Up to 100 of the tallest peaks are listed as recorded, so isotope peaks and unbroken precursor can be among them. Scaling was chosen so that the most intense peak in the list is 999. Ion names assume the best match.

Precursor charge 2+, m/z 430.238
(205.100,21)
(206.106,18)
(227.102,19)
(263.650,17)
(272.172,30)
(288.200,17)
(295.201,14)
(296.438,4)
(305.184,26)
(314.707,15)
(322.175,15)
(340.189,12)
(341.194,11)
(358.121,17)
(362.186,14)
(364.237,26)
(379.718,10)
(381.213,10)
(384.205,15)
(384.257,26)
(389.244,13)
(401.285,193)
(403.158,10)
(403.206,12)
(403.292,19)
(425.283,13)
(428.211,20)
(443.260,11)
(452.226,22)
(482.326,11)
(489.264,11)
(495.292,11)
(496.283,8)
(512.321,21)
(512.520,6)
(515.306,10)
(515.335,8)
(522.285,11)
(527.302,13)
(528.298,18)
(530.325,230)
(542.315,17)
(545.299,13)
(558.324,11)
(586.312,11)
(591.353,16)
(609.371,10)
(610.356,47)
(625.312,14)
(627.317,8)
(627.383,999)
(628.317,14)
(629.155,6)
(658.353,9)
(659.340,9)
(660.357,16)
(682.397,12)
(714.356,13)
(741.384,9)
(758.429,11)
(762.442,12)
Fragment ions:
288.200  y2
401.285  y3
530.325  y4
627.383  y5
758.429  y6
379.718  y6++
384.257  y3-NH3
512.321  y4-H2O
609.371  y5-H2O
610.356  y5-NH3
305.184  y5-H2O++
741.384  y6-NH3
205.100  a2
227.102  internal PE
322.175  internal PEL-H2O
340.189  internal PEL
Likeliest peptide: TMPELIR (prob. 99%)
Mods: none; Chemical formula: C37H66N10O11S; Theoretical neutral mass: 858.4633 Da; Share of listed intensity explained: 74%; Taxon: Caulobacter vibrioides; Order taken from the database: I6-R7

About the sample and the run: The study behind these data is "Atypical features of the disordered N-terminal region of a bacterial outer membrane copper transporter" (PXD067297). This sample is of Caulobacter vibrioides NA1000 origin. Sample conditions: strain: NA1000; medium: PYE. Digestion was done with trypsin. Mass spectrometer: timsTOF Pro.